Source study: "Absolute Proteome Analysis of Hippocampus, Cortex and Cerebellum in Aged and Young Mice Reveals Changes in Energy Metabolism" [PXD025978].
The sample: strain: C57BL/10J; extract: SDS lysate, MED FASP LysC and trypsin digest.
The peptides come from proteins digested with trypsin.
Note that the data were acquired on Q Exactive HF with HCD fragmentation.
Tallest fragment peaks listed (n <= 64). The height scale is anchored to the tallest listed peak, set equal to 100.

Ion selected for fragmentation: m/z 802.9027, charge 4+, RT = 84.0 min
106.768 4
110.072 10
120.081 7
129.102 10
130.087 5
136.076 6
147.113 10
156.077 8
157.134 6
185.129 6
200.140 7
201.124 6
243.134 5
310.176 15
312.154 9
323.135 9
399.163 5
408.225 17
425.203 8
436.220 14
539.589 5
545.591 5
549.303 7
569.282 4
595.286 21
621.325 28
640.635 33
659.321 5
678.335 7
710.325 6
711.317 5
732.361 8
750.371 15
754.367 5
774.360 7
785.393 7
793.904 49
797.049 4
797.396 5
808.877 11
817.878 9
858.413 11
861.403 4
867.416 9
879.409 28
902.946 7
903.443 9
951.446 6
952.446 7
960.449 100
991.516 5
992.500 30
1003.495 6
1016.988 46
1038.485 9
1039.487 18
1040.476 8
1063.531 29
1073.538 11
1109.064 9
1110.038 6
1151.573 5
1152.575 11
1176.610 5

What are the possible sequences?
VTQREHSNEHVTESVADLLALEEPVDYK
Conf.: very strong, 99%
Lower-ranked matches: nothing close

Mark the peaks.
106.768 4 none
110.072 10 immonium H
120.081 7 none
129.102 10 y1-H2O
130.087 5 y1-NH3
136.076 6 immonium Y
147.113 10 y1
156.077 8 none
157.134 6 int LA-CO
185.129 6 int LA
200.140 7 none
201.124 6 b2
243.134 5 int LE
310.176 15 y2
312.154 9 b3-NH3
323.135 9 none
399.163 5 none
408.225 17 none
425.203 8 y3
436.220 14 none
539.589 5 none
545.591 5 b14 3+
549.303 7 none
569.282 4 none
595.286 21 none
621.325 28 y5
640.635 33 b17 3+
659.321 5 b11 2+
678.335 7 b18 3+
710.325 6 none
711.317 5 none
732.361 8 y6-H2O
750.371 15 y6
754.367 5 none
774.360 7 b13 2+
785.393 7 none
793.904 49 none
797.049 4 none
797.396 5 none
808.877 11 b14-H2O 2+
817.878 9 b14 2+
858.413 11 b15-H2O 2+
861.403 4 y7-H2O
867.416 9 b15 2+
879.409 28 y7
902.946 7 b16 2+
903.443 9 b16 2+ isotope
951.446 6 b17-H2O 2+
952.446 7 b8
960.449 100 b17 2+
991.516 5 none
992.500 30 y8
1003.495 6 y26 3+
1016.988 46 b18 2+
1038.485 9 none
1039.487 18 none
1040.476 8 none
1063.531 29 y9
1073.538 11 b19 2+
1109.064 9 b20 2+
1110.038 6 none
1151.573 5 none
1152.575 11 none
1176.610 5 y10

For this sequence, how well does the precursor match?
Calculated m/z: 802.8994; error: +4.1 ppm.

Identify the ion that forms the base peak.
The m/z 960.449 peak is b17 2+, meaning the first 17 residues (VTQREHSNEHVTESVAD), charge 2+.

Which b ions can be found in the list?
b2, b8, b11, b13, b14, b15, b16, b17, b18, b19 and b20.

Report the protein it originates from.
Sodium-dependent neutral amino acid transporter SLC6A17 (Slc6a17, Q8BJI1), residues 7 to 34.